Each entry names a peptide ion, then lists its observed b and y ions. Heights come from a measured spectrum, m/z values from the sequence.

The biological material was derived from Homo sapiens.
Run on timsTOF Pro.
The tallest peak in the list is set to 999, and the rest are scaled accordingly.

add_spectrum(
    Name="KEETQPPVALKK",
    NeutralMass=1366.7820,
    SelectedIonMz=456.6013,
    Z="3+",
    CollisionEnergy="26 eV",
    peaks=[(376.755, 999, "y7^2+"), (616.294, 618, "b5"), (459.329, 561, "y4"), (388.292, 460, "y3"), (752.503, 453, "y7"), (558.397, 370, "y5"), (488.235, 348, "b4"), (713.346, 329, "b6"), (275.208, 310, "y2"), (655.450, 251, "y6"), (981.609, 251, "y9"), (387.187, 243, "b3"), (909.468, 243, "b8"), (611.346, 206, "b11^2+"), (547.298, 41, "b10^2+")]
)

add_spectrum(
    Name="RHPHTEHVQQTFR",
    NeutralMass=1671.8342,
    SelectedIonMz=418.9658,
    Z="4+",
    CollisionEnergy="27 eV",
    peaks=[(551.294, 999, "y4"), (778.421, 917, "y6"), (458.243, 902, "y7^2+"), (629.327, 861, "b5"), (448.218, 854, "b7^2+"), (497.752, 765, "b8^2+"), (423.235, 634, "y3"), (322.187, 558, "y2"), (679.352, 510, "y5"), (528.279, 503, "b4"), (1044.522, 496, "y8"), (573.289, 475, "y9^2+"), (294.167, 469, "b2"), (758.369, 469, "b6"), (915.480, 420, "y7"), (391.220, 338, "b3")]
)

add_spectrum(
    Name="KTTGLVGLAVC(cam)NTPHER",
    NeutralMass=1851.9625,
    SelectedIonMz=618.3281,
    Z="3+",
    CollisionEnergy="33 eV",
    peaks=[(538.273, 999, "y4"), (457.201, 651, "y7^2+"), (1012.463, 614, "y8"), (841.514, 589, "b9"), (421.261, 564, "b9^2+"), (770.477, 522, "b8"), (657.393, 477, "b7"), (441.220, 444, "y3"), (385.742, 402, "b8^2+"), (753.364, 377, "y6"), (639.321, 352, "y5"), (501.303, 340, "b5"), (600.372, 307, "b6"), (913.394, 290, "y7"), (940.583, 211, "b10"), (1083.500, 108, "y9"), (1253.606, 91, "y11")]
)

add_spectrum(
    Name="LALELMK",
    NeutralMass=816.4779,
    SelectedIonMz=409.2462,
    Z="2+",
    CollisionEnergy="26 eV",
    peaks=[(520.280, 999, "y4"), (633.364, 653, "y5"), (391.237, 442, "y3"), (278.153, 422, "y2"), (704.401, 422, "y6")]
)

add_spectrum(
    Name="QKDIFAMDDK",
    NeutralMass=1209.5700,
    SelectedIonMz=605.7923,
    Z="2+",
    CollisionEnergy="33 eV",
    peaks=[(726.313, 999, "y6"), (508.207, 941, "y4"), (262.140, 855, "y2"), (579.244, 611, "y5"), (839.397, 532, "y7"), (954.424, 467, "y8")]
)